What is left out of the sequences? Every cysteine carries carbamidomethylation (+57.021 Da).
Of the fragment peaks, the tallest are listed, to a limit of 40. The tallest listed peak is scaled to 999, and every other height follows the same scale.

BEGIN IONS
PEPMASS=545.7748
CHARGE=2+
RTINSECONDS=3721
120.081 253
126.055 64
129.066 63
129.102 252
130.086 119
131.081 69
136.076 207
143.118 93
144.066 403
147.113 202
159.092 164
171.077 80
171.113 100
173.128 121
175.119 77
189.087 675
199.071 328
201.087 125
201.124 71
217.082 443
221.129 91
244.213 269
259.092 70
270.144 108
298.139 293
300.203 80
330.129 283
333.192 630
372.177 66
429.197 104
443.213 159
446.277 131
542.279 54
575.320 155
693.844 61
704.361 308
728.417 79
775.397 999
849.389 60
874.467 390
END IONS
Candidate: DTVAEEIWK - confident, 99%
PTMs: none
Elemental formula: C49H75N11O17
Calculated monoisotopic mass: 1089.5342 Da
Explained intensity: 76%
Bond coverage: 7 of 8
From protein: TolA-like protein, putative (EHI_052780, C4M3R7)
Protein's organism: Entamoeba histolytica
Observed mass: 1089.535 Da
Annotated peaks:
775.397 y6
189.087 a2
333.192 y2
217.082 b2
874.467 y7
199.071 b2-H2O
704.361 y5
298.139 b3-H2O
330.129 AEE internal
129.102 y1-H2O
147.113 y1
159.092 W immonium
443.213 AEEI internal
575.320 y4
446.277 y3
201.087 AE internal
173.128 TV-CO internal
130.086 y1-NH3
429.197 VAEE internal
171.113 VA internal
143.118 VA-CO internal
201.124 TV internal
259.092 EE internal
372.177 EEI internal

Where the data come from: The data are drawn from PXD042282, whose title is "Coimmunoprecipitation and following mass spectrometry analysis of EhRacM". Species: Entamoeba histolytica HM-1:IMSS. Sample details: strain: HM-1:IMSS; material: trophozoites; genotype: HA-EhRacM overexpression; treatment: DSP crosslinking; medium: BIS medium; extract: anti-HA co-immunoprecipitation eluate. Protease used: trypsin. Spectrometer: Orbitrap Fusion Lumos.